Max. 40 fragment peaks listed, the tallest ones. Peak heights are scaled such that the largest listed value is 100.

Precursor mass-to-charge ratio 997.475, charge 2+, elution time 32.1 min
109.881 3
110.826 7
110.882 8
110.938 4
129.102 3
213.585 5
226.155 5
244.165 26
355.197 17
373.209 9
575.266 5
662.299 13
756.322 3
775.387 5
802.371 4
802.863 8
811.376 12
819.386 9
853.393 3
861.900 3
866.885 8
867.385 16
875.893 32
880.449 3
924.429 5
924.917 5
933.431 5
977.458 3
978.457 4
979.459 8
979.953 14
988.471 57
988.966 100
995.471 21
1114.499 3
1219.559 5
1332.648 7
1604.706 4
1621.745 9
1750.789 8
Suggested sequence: QVEVRMHDSHLSSDEPK
Confidence in the match: firm, 99%
Not ruled out: none close
Mods: none | Chemical formula: C82H132N26O30S | Bonds covered: 10 of 16 | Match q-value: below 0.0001 | Protein match: Excitatory amino acid transporter 2 (Slc1a2, P43006) | Residues: 13-29 | Neutral mass: 1992.935 Da | Order not shown by the fragments: V2-E3, V4-H7, S9-H10, S13-D14
Peak annotations: 988.966 = parent-NH3++, 988.471 = parent-H2O++, 875.893 = b15++, 244.165 = y2, 995.471 = b8, 355.197 = y3-H2O, 867.385 = b15-NH3++, 662.299 = y6, 811.376 = b14++, 819.386 = y14++, 1621.745 = b14, 373.209 = y3, 866.885 = b15-H2O++, 802.863 = b14-NH3++, 1750.789 = b15, 1332.648 = b11, 226.155 = y2-H2O, 575.266 = y5, 933.431 = y16++, 924.429 = b16++, 924.917 = y16-NH3++, 1219.559 = b10, 775.387 = y7, 978.457 = b8-NH3, 802.371 = b14-H2O++, 1604.706 = b14-NH3, 880.449 = b7, 977.458 = b8-H2O, 129.102 = y1-H2O, 1114.499 = y10

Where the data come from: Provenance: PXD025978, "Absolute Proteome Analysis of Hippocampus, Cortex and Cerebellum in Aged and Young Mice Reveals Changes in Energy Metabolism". Species: Mus musculus. Sample details: strain: C57BL/10J; extract: SDS lysate, MED FASP LysC and trypsin digest. Enzyme: trypsin. MS instrument: Q Exactive HF | fragmentation: HCD.